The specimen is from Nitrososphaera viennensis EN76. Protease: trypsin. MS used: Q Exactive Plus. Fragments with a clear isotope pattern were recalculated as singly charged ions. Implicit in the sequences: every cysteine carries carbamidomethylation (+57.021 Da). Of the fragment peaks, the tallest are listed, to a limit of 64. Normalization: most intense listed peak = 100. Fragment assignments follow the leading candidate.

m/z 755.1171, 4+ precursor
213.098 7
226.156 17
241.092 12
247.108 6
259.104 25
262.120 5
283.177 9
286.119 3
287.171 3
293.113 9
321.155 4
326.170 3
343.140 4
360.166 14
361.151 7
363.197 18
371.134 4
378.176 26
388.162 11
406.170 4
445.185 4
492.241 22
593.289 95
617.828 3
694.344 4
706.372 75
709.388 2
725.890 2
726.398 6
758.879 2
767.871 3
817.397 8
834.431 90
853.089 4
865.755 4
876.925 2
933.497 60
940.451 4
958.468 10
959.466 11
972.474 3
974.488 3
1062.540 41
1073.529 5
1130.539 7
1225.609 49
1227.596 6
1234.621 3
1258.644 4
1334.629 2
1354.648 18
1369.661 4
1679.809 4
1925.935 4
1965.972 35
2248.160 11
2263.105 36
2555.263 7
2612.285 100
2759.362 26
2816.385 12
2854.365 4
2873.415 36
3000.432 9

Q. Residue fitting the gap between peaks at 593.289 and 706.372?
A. The two peaks differ by 113.083; this matches leucine or isoleucine (L/I), residue mass 113.084.

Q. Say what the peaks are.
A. y3 +TSR at 363.197; y4 +E at 492.241; y5 +T at 593.289; y6 +I at 706.372; y7 +Q at 834.431; y8 +V at 933.497; y9 +E at 1062.540; y10 +Y at 1225.609; y11 +E at 1354.648; y17 at 1965.972; y20 +GPK at 2248.160; y23 +GSY at 2555.263; y24 +G at 2612.285; y25 +F at 2759.362; y26 +G at 2816.385; y27 +G at 2873.415; y27+++ at 958.468; b4 at 259.104; b5 +F at 406.170; y7-NH3 at 817.397; y15-NH3++ at 876.925; y17-H2O++ at 974.488; b4-H2O at 241.092; b5-H2O at 388.162; b6-H2O at 445.185; b27-H2O++ at 1369.661; a5 at 378.176; int. PK at 226.156; int. GGF at 262.120; int. GPK at 283.177; int. TGK at 287.171; int. EY at 293.113; int. PVE at 326.170

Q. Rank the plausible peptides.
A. GSGGFGGSYGPKPVETGKEYEVQITETSR [near certain, 99%]

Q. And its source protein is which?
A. Deoxyribonuclease/rho motif related TRAM protein (NVIE_026250, A0A060HK34), residues 7 to 35.

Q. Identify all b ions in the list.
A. b4 and b5.